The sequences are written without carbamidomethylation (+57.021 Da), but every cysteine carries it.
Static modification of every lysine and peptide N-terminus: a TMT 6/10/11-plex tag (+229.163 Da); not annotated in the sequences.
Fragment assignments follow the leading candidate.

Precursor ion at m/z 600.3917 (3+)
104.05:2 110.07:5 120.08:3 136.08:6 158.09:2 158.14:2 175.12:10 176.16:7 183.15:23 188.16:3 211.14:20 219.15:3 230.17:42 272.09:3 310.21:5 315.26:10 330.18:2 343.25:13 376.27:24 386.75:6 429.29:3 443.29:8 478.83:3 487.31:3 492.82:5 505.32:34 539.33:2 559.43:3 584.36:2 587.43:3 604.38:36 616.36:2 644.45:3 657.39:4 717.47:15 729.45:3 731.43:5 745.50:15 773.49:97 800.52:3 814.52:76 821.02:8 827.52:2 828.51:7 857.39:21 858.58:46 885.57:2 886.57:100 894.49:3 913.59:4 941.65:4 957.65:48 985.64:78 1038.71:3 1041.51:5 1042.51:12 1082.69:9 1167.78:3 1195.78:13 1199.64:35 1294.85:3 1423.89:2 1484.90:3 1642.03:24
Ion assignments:
376.27 y1+
505.32 y2+
604.38 y3+
717.47 y4+
814.52 y5+
913.59 y6+
587.43 b1+
644.45 b2+
773.49 b3+
886.57 b4+
985.64 b5+
1082.69 b6+
1195.78 b7+
1294.85 b8+
1423.89 b9+
487.31 y2-H2O+
559.43 a1+
745.50 a3+
858.58 a4+
957.65 a5+
1167.78 a7+
183.15 internal-PL-CO
211.14 internal-PL
310.21 internal-LVP
230.17 tag ion
Candidate: KGELVPLVEK
Chance of being right: 99%
Other candidates: none in contention
Monoisotopic mass: 1798.1537 Da
Explained intensity: 74%
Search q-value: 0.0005
Protein match: UCH37-like C-terminal domain-containing protein (NEMVEDRAFT_v1g244748, A7SEQ2)
Protein's organism: Nematostella vectensis
Precursor neutral mass: 1798.153 Da

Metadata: Species: Nematostella vectensis. Experimental condition: material: decellularized mesoglea (extracellular matrix). Proteins were subjected to digestion with trypsin. Instrument for these spectra: Q Exactive.